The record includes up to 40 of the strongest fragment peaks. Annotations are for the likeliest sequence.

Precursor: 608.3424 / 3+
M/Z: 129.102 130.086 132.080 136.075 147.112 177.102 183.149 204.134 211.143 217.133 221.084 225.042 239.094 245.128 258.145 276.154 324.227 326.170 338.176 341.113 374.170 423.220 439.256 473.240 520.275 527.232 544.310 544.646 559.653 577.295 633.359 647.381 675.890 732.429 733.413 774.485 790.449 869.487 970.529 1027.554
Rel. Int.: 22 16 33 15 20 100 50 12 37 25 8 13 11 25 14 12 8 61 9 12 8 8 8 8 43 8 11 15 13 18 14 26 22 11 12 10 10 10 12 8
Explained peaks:
* 129.102 = y1-H2O+
* 130.086 = y1-NH3+
* 147.112 = y1+
* 217.133 = a2+
* 245.128 = b2+
* 258.145 = y2-H2O+
* 276.154 = y2+
* 324.227 = int(PLI)
* 326.170 = int(PLD)
* 374.170 = int(PFE)
* 423.220 = y3+
* 439.256 = int(LDPL)
* 473.240 = b4+
* 520.275 = y4+
* 633.359 = y5+
* 675.890 = y11++
* 732.429 = y6+
* 1027.554 = y8+
Candidates, best first:
* FPLDPLITH(+57.02)VLPFEK - very low
* FPLD(+57.02)PLITHVLPFEK - very low
* (+57.02)-FPLDPLITHVLPFEK - very low
Precursor neutral mass: 1822.005 Da

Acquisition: Experimental condition: material: liver. Digest: trypsin. The fragments were produced by HCD.